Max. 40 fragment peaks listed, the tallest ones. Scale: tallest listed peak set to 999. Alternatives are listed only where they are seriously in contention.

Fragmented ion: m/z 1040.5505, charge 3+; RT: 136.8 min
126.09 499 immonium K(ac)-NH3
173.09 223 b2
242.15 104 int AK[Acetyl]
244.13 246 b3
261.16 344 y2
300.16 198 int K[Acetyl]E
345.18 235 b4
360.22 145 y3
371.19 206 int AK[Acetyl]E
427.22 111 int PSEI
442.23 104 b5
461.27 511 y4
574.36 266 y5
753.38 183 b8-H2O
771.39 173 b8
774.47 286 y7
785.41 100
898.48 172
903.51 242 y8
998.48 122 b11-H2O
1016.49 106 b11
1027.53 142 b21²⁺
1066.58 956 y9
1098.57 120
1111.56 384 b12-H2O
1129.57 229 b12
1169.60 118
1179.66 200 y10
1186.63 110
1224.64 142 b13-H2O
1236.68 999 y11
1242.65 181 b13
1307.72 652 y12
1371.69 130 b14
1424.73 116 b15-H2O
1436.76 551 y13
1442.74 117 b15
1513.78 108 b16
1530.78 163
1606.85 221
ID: TAATPSEIGSTLIEAAK[Acetyl]EAGIYESLLTVNK
Confidence: 0.90
Other candidates: none in contention
Modified residues: acetylation on K17 | Chemical formula: C137H227N33O49 | Bonds covered: 22 of 29 | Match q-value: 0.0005 | Taxon: Staphylococcus aureus | Observed mass: 3118.630 Da

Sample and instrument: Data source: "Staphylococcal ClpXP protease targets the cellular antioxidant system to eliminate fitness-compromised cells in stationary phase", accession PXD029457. This sample is of Staphylococcus aureus origin. Proteins were cut into peptides with trypsin. The instrument was Orbitrap Fusion Lumos.